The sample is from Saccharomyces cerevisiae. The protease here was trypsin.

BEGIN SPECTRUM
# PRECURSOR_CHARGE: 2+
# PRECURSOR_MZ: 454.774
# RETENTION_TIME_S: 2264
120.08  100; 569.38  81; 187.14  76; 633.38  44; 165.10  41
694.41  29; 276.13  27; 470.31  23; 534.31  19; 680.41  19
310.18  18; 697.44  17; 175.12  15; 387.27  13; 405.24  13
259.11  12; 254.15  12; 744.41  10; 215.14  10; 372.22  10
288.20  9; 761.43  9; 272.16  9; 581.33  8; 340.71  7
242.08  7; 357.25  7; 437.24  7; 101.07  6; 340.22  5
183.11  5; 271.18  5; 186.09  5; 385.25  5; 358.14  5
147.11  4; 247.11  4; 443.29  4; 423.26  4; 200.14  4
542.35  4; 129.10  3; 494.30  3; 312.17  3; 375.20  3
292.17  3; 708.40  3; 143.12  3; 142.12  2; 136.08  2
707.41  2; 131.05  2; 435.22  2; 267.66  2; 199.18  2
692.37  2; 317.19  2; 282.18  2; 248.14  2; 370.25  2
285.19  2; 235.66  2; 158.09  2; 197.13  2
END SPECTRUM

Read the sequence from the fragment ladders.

The precursor, m/z 454.774 with charge state 2+, has neutral mass 907.533 Da.

With water plus a proton (19.018) as the starting point, the y ladder from the C-terminus reads:
y1 147.11: +128.09 = K
y2 310.18: +163.07 = Y
y3 423.26: +113.08 = L/I
y4 494.30: +71.04 = A
y5 581.33: +87.03 = S
y6 694.41: +113.08 = L/I
Step from the final y ion to the whole peptide (MH+): 214.13 = possibly L/I + T

Result: <214.13>LSALYK, incomplete where a mass is shown. Each L may be isoleucine.

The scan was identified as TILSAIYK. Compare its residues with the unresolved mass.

214.13 Da is TI, whose residues add up to 214.132.
The whole peptide comes to 907.538 Da, against 907.533 measured.

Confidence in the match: 99%
Peaks accounted for: y1 at 147.11, y2 at 310.18, y3 at 423.26, y4 at 494.30, y5 at 581.33, y6 at 694.41, b2 at 215.14, y1-H2O at 129.10, y2-H2O at 292.17, b2-H2O at 197.13, a2 at 187.14, internal LSA-H2O at 254.15, internal LSA at 272.16, internal ILSA at 385.25, internal SAIY at 435.22, imm Y at 136.08